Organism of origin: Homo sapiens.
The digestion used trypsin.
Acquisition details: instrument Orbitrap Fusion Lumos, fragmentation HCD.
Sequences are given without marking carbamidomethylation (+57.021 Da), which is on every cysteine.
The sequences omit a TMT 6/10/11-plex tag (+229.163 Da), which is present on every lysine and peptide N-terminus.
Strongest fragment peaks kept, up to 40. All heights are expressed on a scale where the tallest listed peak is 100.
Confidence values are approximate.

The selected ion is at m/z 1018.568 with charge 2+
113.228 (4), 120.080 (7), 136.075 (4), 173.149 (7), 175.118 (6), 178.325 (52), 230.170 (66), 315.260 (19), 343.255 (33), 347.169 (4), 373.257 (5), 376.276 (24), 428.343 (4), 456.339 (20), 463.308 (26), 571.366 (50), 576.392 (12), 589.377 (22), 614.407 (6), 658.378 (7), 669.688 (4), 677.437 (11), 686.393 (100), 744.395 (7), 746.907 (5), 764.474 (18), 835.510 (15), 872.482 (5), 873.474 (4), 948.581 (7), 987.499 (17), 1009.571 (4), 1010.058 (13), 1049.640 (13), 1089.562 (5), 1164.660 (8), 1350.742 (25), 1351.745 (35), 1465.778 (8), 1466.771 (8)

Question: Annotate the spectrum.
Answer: 376.276 -> y1, 463.308 -> y2, 576.392 -> y3, 677.437 -> y4, 764.474 -> y5, 835.510 -> y6, 1049.640 -> y8, 1164.660 -> y9, 1350.742 -> y10, 1465.778 -> y11, 343.255 -> b1, 456.339 -> b2, 571.366 -> b3, 686.393 -> b4, 987.499 -> b6, 315.260 -> a1, 428.343 -> a2, 1009.571 -> precursor-H2O++, 1010.058 -> precursor-NH3++, 230.170 -> cleaved tag, 1351.745 -> y10 isotope, 1466.771 -> y11 isotope

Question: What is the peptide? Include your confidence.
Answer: LLDN(deam)WDTLASTLSK
Certainty: 99%

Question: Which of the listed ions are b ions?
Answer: b1, b2, b3, b4 and b6.

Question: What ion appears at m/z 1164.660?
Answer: The signal at m/z 1164.660 corresponds to y9, namely the last 9 residues (DTLASTLSK), charge 1+.

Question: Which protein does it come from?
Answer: Apolipoprotein A-I (APOA1, P15497, Bos taurus), residues 69 to 82.

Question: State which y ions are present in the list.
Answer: y1, y2, y3, y4, y5, y6, y8, y9, y10 and y11.